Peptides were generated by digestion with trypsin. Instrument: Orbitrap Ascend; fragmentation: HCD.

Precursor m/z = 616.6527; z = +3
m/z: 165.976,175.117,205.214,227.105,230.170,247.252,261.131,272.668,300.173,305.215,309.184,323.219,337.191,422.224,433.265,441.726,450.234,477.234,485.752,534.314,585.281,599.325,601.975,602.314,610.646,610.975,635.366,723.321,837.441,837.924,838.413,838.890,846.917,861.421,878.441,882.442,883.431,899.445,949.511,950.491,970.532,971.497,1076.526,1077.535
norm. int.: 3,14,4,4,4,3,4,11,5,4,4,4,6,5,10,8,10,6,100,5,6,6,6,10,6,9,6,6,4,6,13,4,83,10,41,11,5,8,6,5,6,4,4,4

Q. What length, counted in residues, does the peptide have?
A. Number of residues: 13.

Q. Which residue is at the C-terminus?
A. Arginine, symbol R.

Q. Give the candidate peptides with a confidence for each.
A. (+304.21)-QTTQDAPEEVRNR (secure)

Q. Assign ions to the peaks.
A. {"175.117": "y1", "272.668": "y4^2", "337.191": "y5^2", "899.445": "y7", "450.234": "y7^2", "485.752": "y8^2", "433.265": "b1", "534.314": "b2", "635.366": "b3", "878.441": "b5", "882.442": "y7-NH3", "441.726": "y7-NH3^2", "477.234": "y8-NH3^2", "861.421": "b5-NH3", "610.646": "p-H2O^3", "610.975": "p-NH3^3"}